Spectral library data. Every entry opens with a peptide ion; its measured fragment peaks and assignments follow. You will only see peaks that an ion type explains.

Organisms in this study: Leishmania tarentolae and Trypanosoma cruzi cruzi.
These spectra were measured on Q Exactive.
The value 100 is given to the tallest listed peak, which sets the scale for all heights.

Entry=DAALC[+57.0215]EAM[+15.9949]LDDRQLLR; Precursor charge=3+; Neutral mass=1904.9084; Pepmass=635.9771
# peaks
133.0427 : 6 = Imm-C(cam)
157.1340 : 20 = int(AL-28)
159.0766 : 58 = a2
175.1185 : 20 = y1
185.1282 : 4 = int(AL)
187.0714 : 100 = b2
258.1083 : 67 = b3
262.0847 : 3 = int(C[+57.0215]E-28)
274.1218 : 4 = int(LC[+57.0215])
290.0800 : 5 = int(C[+57.0215]E)
345.1572 : 3 = int(ALC[+57.0215])
371.1935 : 4 = b4
400.7413 : 5 = y6^2
623.8344 : 6 = y10^2
685.4498 : 4 = y5
688.3525 : 7 = y11^2
768.3702 : 24 = y12^2
824.9094 : 11 = y13^2
898.4851 : 3 = y7-17
Confidence in the match: secure, 99%

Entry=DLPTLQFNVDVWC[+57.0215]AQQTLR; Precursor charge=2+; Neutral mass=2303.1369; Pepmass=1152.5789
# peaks
171.1121 : 16 = int(PT-28)
175.1190 : 37 = y1
181.0971 : 54 = int(PT-18)
199.1079 : 46 = int(PT)
201.1229 : 27 = a2
294.1823 : 32 = int(LPT-18)
312.1918 : 19 = int(LPT)
389.2520 : 20 = y3
409.2056 : 24 = b4-18
427.2197 : 19 = b4
440.2503 : 89 = int(PTLQ)
522.2917 : 39 = b5-18
540.3022 : 20 = b5
716.4077 : 21 = y6
876.4342 : 42 = y7
1062.5215 : 76 = y8
1161.5897 : 29 = y9
1162.5776 : 24 = y9 M+1
1276.6105 : 100 = y10
1375.6813 : 34 = y11
1489.7083 : 54 = y12
1636.8007 : 79 = y13
1637.7794 : 70 = y13 M+1
1764.8480 : 55 = y14
Confidence in the match: secure, 99%

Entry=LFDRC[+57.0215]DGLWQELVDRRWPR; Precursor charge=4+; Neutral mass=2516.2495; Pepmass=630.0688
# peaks
175.1195 : 13 = y1
233.1647 : 48 = a2
257.4895 : 41 = y5^3
261.1591 : 6 = b2
272.1718 : 17 = y2
366.5516 : 7 = y8^3
385.7292 : 13 = y5^2
458.2519 : 11 = y3
540.8048 : 8 = y8-17^2
570.9792 : 7 = y13^3
604.8386 : 12 = y9-18^2
605.3301 : 16 = y9-17^2
613.8438 : 17 = y9^2
668.8642 : 7 = y10-18^2
669.3584 : 19 = y10-17^2
677.8711 : 12 = y10^2
678.3842 : 8 = y10^2 M+1
761.9030 : 10 = y11-18^2
762.4035 : 15 = y11-17^2
770.9074 : 13 = y11^2
807.3456 : 22 = b6
864.3649 : 76 = b7
949.4586 : 25 = a8
977.4521 : 100 = b8
1163.5253 : 14 = b9
1747.8235 : 29 = b14
Confidence in the match: secure, 99%

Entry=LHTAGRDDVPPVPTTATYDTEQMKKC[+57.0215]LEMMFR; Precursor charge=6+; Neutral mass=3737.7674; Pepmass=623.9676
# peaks
256.1301 : 4 = int(TTA-18)
274.1415 : 4 = int(TTA)
279.0988 : 3 = int(YD)
294.1815 : 9 = int(VPP)
354.8500 : 6 = b10^3
424.7077 : 6 = b8-18^2
433.7095 : 27 = b8^2
453.2302 : 6 = y3
474.2383 : 12 = b9-18^2
483.2434 : 100 = b9^2
522.7672 : 9 = b10-18^2
531.7710 : 44 = b10^2
557.7711 : 3 = y8^2
580.2990 : 13 = b11^2
584.2689 : 14 = y4
620.8251 : 4 = b12-18^2
621.1401 : 10 = p-17^6
629.8345 : 11 = b12^2
687.3356 : 5 = y10^2
713.3160 : 7 = y5
742.8598 : 4 = y11-17^2
743.3583 : 4 = y11-17^2 M+1
779.4096 : 5 = b15^2
826.3932 : 4 = y6
866.4049 : 26 = b8
923.9269 : 11 = y14^2
924.4211 : 14 = y14^2 M+1
965.4794 : 26 = b9
986.4225 : 14 = y7
1005.4534 : 18 = y15^2
1055.9673 : 20 = y16^2
1091.5046 : 8 = y17^2
1114.5204 : 17 = y8
1142.0239 : 9 = y18^2
1242.6272 : 5 = y9
Confidence in the match: secure, 99%